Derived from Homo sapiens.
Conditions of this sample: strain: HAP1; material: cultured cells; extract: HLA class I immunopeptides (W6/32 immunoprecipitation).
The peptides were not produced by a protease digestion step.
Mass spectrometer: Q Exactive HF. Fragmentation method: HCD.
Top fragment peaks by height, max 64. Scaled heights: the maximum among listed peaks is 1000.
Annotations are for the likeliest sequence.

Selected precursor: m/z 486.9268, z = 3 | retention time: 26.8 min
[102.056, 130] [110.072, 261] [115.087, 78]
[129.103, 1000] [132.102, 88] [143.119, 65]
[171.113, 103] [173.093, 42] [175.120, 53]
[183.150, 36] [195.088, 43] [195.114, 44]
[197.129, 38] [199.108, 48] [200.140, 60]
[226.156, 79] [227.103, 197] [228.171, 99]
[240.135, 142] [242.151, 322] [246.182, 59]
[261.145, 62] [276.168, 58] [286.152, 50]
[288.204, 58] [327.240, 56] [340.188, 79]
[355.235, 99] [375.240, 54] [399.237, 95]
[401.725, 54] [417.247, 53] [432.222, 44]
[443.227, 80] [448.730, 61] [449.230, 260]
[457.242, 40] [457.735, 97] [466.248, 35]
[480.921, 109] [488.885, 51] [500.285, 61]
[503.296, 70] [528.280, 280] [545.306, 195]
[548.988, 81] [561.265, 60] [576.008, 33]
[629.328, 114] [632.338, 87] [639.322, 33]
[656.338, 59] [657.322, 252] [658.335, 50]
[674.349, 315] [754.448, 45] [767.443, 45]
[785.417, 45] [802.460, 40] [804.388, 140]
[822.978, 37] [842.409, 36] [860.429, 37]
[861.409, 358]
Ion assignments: [(132.102, "y1 +L"), (288.204, "y2 +R"), (417.247, "y3 +E"), (545.306, "y4 +Q"), (674.349, "y5 +E"), (401.725, "y6^2+ +K"), (466.248, "y7^2+ +E"), (286.152, "b2 +RE"), (399.237, "b3 +L"), (528.280, "b4 +E"), (657.322, "b5 +E"), (785.417, "b6 +K"), (457.735, "b7^2+ +E"), (656.338, "y5-H2O"), (457.242, "y7-H2O^2+"), (448.730, "b7-H2O^2+"), (500.285, "a4"), (629.328, "a5"), (480.921, "precursor-H2O^3+"), (102.056, "immonium E")]
Peptide candidates: {"RELEEKEQERL": "very strong"}
Modifications: none
Formula: C60H103N19O23
Monoisotopic mass: 1457.7474 Da
Cleavages seen: 9 of 10
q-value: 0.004
Protein: Kinesin-like protein KIF3A (KIF3A, Q9Y496)
Residues: 516-526